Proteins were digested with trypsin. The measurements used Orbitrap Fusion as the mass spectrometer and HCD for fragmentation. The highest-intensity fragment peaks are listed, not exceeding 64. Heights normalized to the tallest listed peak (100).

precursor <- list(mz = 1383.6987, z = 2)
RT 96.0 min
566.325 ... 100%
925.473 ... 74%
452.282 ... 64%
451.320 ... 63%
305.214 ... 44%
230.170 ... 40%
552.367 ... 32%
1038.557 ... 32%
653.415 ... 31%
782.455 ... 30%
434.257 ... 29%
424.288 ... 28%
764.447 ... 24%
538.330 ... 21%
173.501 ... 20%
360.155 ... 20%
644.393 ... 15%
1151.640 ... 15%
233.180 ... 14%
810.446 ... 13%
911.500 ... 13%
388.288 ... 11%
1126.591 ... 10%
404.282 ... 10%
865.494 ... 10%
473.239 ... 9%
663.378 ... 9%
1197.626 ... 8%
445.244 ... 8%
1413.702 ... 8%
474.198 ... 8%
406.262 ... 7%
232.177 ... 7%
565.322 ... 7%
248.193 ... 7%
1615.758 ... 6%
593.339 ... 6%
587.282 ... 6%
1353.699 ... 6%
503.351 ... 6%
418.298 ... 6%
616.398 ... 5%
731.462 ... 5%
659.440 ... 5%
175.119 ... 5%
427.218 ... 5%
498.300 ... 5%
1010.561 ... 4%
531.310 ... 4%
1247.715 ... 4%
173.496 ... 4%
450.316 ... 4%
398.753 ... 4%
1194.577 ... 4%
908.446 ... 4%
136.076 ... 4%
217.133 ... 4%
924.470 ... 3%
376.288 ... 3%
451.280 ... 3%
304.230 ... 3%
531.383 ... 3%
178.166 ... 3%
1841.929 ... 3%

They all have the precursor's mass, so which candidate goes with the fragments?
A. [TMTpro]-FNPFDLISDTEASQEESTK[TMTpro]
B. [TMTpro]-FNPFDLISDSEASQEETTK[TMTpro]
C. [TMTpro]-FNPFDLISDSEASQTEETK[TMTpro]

Candidate B: [TMTpro]-FNPFDLISDSEASQEETTK[TMTpro]. Looking at matched b and y ions, we get 13 for A, 18 for B and 16 for C.

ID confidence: very high
Assigned peaks: 451.32 (y1 +K[TMTpro]), 552.37 (y2 +T), 653.42 (y3 +T), 782.46 (y4 +E), 911.50 (y5 +E), 1126.59 (y7 +SQ), 1197.63 (y8 +A), 1413.70 (y10 +SE), 1615.76 (y12 +SD), 1841.93 (y14 +LI), 452.28 (b1 +[TMTpro]-F), 566.33 (b2 +N), 663.38 (b3 +P), 810.45 (b4 +F), 925.47 (b5 +D), 1038.56 (b6 +L), 1151.64 (b7 +I), 1353.70 (b9 +SD), 764.45 (y4-H2O), 908.45 (b5-NH3), 424.29 (a1), 538.33 (a2), 1010.56 (a6), 360.16 (int. PFD), 473.24 (int. PFDL), 474.20 (int. NPFD), 305.21 (tag ion)